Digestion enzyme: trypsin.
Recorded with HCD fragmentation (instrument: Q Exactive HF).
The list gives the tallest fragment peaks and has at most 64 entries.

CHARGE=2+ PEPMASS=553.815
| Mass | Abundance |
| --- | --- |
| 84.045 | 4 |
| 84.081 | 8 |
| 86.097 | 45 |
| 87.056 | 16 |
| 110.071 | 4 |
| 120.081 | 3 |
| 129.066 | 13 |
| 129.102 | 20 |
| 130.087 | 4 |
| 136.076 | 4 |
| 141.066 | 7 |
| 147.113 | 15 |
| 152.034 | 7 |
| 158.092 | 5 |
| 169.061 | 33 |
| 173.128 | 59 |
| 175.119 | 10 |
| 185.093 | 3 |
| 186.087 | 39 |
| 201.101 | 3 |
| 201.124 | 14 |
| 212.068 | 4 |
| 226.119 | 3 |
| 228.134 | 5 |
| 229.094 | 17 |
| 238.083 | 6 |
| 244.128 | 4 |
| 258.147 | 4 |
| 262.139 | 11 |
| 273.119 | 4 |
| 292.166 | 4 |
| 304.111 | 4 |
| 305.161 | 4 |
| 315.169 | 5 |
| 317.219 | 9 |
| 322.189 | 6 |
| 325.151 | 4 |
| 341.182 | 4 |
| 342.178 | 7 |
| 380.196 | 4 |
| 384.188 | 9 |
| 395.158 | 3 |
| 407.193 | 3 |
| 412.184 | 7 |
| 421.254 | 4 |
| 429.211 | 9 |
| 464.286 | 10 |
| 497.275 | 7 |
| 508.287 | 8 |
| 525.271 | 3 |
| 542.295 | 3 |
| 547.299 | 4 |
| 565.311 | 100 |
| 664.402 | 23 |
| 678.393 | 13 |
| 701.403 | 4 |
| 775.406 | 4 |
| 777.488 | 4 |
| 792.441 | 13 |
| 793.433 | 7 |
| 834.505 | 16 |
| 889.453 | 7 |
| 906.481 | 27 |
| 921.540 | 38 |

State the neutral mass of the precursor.
It is 1105.615 Da, since (m/z − 1.00728) × 2 gives that value.

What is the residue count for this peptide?
11 amino acid residues.

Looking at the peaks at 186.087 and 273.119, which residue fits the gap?
Spacing 87.032 -> serine (S), residue mass 87.032.

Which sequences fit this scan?
#1 GQSGLVTFGIK	secure

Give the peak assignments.
84.045 (imm. Q-NH3); 84.081 (imm. K-NH3); 86.097 (imm. L/I); 120.081 (imm. F); 129.102 (y(1)-H2O); 130.087 (y(1)-NH3); 147.113 (y(1)); 158.092 (a(2)); 169.061 (b(2)-NH3); 186.087 (b(2)); 258.147 (internal-SGL); 273.119 (b(3)); 317.219 (y(3)); 464.286 (y(4)); 525.271 (b(6)-NH3); 542.295 (b(6)); 664.402 (y(6)); 777.488 (y(7)); 834.505 (y(8)); 921.540 (y(9))

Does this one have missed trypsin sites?
No.